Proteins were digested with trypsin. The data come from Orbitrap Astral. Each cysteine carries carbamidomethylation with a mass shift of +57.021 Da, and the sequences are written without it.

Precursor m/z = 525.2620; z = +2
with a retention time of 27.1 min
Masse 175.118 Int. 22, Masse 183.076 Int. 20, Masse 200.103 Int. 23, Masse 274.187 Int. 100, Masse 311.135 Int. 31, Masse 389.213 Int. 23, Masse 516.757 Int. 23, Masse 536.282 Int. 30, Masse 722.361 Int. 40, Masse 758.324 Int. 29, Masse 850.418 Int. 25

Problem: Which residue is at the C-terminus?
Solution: Arginine, symbol R.

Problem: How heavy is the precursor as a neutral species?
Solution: First m/z − 1.00728, then × 2: 1048.509 Da.

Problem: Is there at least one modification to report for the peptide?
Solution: The answer is no.

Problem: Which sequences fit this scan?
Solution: QAQWFDVR
Certainty: 99%

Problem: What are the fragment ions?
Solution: 175.118 = y(1) +R, 274.187 = y(2) +V, 389.213 = y(3) +D, 536.282 = y(4) +F, 722.361 = y(5) +W, 850.418 = y(6) +Q, 200.103 = b(2) +QA, 183.076 = b(2)-NH3, 311.135 = b(3)-NH3, 758.324 = b(6)-H2O